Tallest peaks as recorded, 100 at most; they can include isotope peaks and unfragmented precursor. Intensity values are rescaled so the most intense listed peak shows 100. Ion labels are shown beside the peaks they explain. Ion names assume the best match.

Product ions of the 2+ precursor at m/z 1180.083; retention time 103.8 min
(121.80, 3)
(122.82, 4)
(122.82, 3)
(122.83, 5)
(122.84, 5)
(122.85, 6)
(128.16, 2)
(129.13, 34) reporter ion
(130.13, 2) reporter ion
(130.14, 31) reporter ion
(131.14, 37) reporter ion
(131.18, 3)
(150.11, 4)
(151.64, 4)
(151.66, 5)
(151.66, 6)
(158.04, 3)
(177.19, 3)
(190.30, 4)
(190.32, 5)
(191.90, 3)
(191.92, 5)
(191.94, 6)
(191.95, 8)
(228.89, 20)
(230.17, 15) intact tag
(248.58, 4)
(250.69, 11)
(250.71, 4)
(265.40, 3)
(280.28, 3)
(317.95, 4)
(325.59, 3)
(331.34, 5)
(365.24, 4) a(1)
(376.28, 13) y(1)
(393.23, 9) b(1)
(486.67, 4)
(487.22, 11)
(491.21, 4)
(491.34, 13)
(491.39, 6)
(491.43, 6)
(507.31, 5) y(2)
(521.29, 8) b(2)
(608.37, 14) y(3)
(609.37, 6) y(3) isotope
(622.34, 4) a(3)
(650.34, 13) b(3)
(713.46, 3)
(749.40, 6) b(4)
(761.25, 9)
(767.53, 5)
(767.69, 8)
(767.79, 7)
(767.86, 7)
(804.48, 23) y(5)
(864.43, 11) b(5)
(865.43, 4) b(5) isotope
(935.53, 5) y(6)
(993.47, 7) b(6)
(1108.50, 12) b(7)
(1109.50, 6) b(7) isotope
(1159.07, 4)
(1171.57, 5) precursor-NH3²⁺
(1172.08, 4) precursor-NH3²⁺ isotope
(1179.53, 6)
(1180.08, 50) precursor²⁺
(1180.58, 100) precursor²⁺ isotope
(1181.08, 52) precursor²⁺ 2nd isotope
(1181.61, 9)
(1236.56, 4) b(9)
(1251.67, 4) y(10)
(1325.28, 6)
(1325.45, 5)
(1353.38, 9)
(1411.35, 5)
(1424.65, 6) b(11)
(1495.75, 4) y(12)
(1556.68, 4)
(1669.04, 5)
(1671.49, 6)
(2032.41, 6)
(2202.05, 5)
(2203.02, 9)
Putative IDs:
1) (tmt)-YQEVDEDAGTSMPVTMK(tmt) (99%)
Modified residues: a TMT 6/10/11-plex tag on the N-terminus and a TMT 6/10/11-plex tag on K17
Chemical formula: C95[13C]8H165N21[15N]2O35S2
Monoisotopic mass: 2358.1489 Da
Matched intensity: 62%
Bonds covered: 13 of 16
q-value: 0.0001
Taxon: Lacticaseibacillus rhamnosus
Observed mass: 2358.151 Da

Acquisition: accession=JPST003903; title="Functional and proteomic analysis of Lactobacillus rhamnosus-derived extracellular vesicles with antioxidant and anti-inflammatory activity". Sample species: Lacticaseibacillus rhamnosus. The digesting enzyme was trypsin. Fragmentation was done with HCD.